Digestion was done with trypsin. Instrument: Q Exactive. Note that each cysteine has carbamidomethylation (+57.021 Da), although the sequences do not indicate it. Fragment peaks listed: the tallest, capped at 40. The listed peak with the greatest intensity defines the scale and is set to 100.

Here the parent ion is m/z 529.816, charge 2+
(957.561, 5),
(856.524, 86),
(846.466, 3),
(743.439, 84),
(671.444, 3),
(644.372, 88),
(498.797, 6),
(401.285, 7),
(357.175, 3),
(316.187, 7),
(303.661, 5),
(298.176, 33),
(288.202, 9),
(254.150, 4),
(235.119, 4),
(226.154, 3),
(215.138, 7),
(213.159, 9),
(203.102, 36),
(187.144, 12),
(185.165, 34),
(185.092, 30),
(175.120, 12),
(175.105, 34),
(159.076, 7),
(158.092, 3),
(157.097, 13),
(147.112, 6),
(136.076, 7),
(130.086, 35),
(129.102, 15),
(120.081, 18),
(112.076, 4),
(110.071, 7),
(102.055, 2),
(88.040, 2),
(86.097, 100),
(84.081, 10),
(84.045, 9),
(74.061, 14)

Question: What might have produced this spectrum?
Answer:
#1 TTLVDQLLR (99%)

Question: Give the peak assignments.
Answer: a1 at 74.06; immonium Q-NH3 at 84.05; immonium L/I at 86.10; immonium D at 88.04; y1-NH3 at 158.09; a2 at 175.11; y1 at 175.12; b2-H2O at 185.09; int(LV-CO) at 185.17; int(TL-CO) at 187.14; b2 at 203.10; int(LV) at 213.16; int(TL) at 215.14; y2 at 288.20; b3-H2O at 298.18; b3 at 316.19; int(DQL) at 357.18; y3 at 401.29; y5 at 644.37; y6 at 743.44; y7 at 856.52

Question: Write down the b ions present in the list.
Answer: b2 and b3.

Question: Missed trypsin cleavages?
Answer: It has none.

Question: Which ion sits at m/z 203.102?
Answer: The ion at m/z 203.102 is b2, corresponding to the first 2 residues (TT), charge 1+.